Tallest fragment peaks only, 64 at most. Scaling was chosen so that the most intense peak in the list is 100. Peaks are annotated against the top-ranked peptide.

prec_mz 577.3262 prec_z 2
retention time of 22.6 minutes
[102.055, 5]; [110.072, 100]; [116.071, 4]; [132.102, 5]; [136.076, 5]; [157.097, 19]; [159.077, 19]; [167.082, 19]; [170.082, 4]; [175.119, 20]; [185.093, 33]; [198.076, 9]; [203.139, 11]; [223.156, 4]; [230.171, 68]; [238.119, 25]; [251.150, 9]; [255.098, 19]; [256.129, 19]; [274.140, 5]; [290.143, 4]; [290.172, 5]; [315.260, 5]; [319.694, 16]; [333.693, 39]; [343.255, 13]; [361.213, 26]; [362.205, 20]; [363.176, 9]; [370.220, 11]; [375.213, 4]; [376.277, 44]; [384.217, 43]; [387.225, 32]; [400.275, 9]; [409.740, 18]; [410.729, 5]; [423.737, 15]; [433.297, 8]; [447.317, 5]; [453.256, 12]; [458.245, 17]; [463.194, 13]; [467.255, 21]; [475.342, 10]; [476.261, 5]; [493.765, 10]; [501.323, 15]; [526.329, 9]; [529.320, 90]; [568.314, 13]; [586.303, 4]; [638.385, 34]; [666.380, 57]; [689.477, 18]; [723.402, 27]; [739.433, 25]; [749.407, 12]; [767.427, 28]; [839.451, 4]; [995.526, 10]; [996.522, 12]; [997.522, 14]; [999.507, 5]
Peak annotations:
  132.102 y1 +L
  203.139 y2 +A
  290.172 y3 +S
  387.225 y4 +P
  343.255 b1 +[+229.1629]-I
  400.275 b2 +G
  529.320 b3 +E
  666.380 b4 +H
  333.693 b4(2+)
  767.427 b5 +T
  384.217 b5(2+)
  476.261 b7(2+) +PS
  375.213 b5-H2O(2+)
  423.737 b6-H2O(2+)
  467.255 b7-H2O(2+)
  315.260 a1
  501.323 a3
  638.385 a4
  739.433 a5
  157.097 internal PS-CO
  159.077 internal SA
  167.082 internal PS-H2O
  185.093 internal PS
  238.119 internal PSA-H2O
  256.129 internal PSA
  102.055 E immonium
  110.072 H immonium
  230.171 whole tag
Possible peptides:
#1 [+229.1629]-IGEHTPSAL (0.99)
Share of listed intensity explained: 64%; Bond coverage: 8 of 8; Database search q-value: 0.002; Observed mass: 1152.638 Da; Order taken from the database: none

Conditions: Taxon: Homo sapiens. Sample details: run type: fraction series; material: synovial tissue; mixed groups: rheumatoid arthritis pools and osteoarthritis pools; extract: high pH reversed-phase peptide fraction. Proteins were subjected to digestion with trypsin. Fragment spectra were generated by HCD and measured on Q Exactive.